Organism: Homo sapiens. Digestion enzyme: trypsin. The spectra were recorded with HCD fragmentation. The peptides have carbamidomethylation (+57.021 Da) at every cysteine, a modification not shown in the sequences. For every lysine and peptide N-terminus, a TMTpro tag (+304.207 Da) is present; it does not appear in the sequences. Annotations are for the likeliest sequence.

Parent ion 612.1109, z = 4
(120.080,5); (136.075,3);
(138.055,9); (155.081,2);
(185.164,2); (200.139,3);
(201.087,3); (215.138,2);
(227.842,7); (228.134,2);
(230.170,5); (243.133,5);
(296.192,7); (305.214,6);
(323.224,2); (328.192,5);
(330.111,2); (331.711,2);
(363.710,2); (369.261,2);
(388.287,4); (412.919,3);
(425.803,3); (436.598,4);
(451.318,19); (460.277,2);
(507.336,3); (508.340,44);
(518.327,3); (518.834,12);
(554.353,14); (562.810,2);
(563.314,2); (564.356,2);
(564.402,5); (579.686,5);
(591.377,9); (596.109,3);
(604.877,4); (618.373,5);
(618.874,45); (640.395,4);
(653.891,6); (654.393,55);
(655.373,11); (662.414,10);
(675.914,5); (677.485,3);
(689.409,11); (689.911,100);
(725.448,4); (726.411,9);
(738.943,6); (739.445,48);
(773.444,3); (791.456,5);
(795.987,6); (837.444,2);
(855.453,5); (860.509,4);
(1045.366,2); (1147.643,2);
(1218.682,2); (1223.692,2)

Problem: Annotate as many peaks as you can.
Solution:
| m/z | ion |
|---|---|
| 201.087 | internal EA |
| 215.138 | internal IE-28 |
| 243.133 | internal IE |
| 296.192 | y3-64^2+ |
| 305.214 | intact tag |
| 328.192 | y3^2+ |
| 331.711 | y4-64^2+ |
| 363.710 | y4^2+ |
| 369.261 | b1^2+ |
| 425.803 | b2^2+ |
| 451.318 | y1 |
| 508.340 | y2 |
| 518.834 | b4^2+ |
| 554.353 | b5^2+ |
| 591.377 | y3-64 |
| 596.109 | precursor-64^4+ |
| 618.874 | b6^2+ |
| 654.393 | b7^2+ |
| 655.373 | y3 |
| 662.414 | y4-64 |
| 689.911 | b8^2+ |
| 726.411 | y4 |
| 739.445 | b9^2+ |
| 791.456 | y5-64 |
| 795.987 | b10^2+ |
| 837.444 | y5-18 |
| 855.453 | y5 |
| 860.509 | b11^2+ |

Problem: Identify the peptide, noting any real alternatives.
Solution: KIGEAEAAVIEAM[Oxidation]GK
Conf.: almost certain, 99%
Next best: none in contention

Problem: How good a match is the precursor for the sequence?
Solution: By calculation the m/z is 612.1105, which means an error of +0.6 ppm.